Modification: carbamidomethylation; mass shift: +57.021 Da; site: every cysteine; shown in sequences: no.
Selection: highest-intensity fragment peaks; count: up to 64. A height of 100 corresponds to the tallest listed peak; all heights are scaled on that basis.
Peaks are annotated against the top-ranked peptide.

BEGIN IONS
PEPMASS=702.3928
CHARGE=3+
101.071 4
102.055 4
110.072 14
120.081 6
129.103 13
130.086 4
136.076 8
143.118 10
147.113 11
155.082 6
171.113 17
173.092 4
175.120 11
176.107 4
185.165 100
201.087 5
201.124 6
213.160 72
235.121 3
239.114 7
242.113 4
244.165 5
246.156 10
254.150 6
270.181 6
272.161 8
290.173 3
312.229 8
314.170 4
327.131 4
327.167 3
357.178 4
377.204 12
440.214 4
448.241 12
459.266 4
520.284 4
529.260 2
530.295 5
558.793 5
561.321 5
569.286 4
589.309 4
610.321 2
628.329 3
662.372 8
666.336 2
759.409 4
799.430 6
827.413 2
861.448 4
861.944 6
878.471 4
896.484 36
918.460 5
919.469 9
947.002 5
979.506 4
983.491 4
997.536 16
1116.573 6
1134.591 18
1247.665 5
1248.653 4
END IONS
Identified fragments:
ion	m/z
y1 +K	147.113
y2 +E(me)	290.173
y3 +S	377.204
y4 +A	448.241
y5 +L	561.321
y6 +T	662.372
y7 +H	799.430
y8 +P	896.484
y9 +T	997.536
y10 +H	1134.591
y11 +I	1247.665
y18^2	947.002
b2 +VI	213.160
b3 +V	312.229
y1-H2O	129.103
y1-NH3	130.086
y2-H2O	272.161
y8-H2O	878.471
y10-H2O	1116.573
y10-H2O^2	558.793
y14-NH3^2	759.409
a2	185.165
internal VA-CO	143.118
internal AT-H2O	155.082
internal VA	171.113
internal AT	173.092
internal SL	201.124
internal PH	235.121
internal HT	239.114
immonium H	110.072
Candidate: VIVATSSSLIHTPHTLASE(me)K
Confidence: strong, 90%
Monoisotopic mass: 2104.1528 Da; Mass error: +1.8 ppm; Matched intensity: 73%; Cleavages seen: 13 of 19; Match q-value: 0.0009; Organism: Neurospora crassa; Stretches of unproven order: V1-I2, A4-L9

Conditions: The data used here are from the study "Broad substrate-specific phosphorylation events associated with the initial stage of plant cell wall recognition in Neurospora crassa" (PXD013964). Taxon: Neurospora crassa. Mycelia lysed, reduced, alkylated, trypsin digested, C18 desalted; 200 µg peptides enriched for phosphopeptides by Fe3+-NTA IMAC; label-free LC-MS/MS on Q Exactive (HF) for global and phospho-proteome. The sample: strain: FGSC 2489; genotype: wild type; medium: Vogel's salts, pre-grown on 2% sucrose; treatment: D-galacturonic acid + L-rhamnose; dose: 1 mM each; time: 2 minute. Proteins were subjected to digestion with trypsin.